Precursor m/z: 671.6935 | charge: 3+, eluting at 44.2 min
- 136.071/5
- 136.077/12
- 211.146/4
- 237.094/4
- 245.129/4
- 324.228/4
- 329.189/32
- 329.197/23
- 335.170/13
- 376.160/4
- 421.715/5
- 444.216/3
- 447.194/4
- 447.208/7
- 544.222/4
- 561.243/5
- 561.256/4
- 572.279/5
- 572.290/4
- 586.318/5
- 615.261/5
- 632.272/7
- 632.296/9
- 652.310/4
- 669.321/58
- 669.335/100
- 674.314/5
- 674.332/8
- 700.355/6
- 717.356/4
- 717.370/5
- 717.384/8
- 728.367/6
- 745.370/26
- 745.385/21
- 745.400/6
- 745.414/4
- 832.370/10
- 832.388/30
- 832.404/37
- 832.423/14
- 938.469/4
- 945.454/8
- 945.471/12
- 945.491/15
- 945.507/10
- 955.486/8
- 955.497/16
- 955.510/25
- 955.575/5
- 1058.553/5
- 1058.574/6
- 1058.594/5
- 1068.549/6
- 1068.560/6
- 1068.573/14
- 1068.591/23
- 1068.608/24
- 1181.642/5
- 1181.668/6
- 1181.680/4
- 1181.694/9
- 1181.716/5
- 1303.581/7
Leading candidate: APFMANIPLLLYPQDGPR (0.99)
PTMs: none
Precursor mass error: +1.6 ppm
Source protein: Prosaposin (PSAP, P07602)
Residues: 169-186
Measured neutral mass: 2012.059 Da
Residues the ladder does not order: A1-M4, A5-N6, G16-R18
Explained peaks: 136.077 imm Y, 211.146 IP internal, 245.129 PF internal, 324.228 IPL internal, 329.197 y3, 335.170 y6 2+, 444.216 y4, 447.208 b4, 561.243 PFMAN internal, 572.279 y5, 586.318 y10 2+, 615.261 b6-NH3, 632.296 b6, 652.310 y6-NH3, 669.335 y6, 674.332 PFMANI internal, 717.370 a7, 745.370 b7, 832.388 y7, 938.469 b9-NH3, 945.471 y8, 955.510 b9, 1058.553 y9, 1068.591 b10, 1181.680 b11

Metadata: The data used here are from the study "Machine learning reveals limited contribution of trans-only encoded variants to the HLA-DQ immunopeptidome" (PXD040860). Species of origin: Homo sapiens. Sample details: run type: fraction series; strain: IHW09013; material: HLA-homozygous B lymphoblastoid cells; medium: RPMI with 15% fetal bovine serum and sodium pyruvate; extract: HLA-DQ-bound peptides (SPVL3 antibody affinity eluate); fraction: RP-HPLC fraction 27. Proteolytic digestion was not part of the sample preparation. Spectra were acquired on TripleTOF 5600.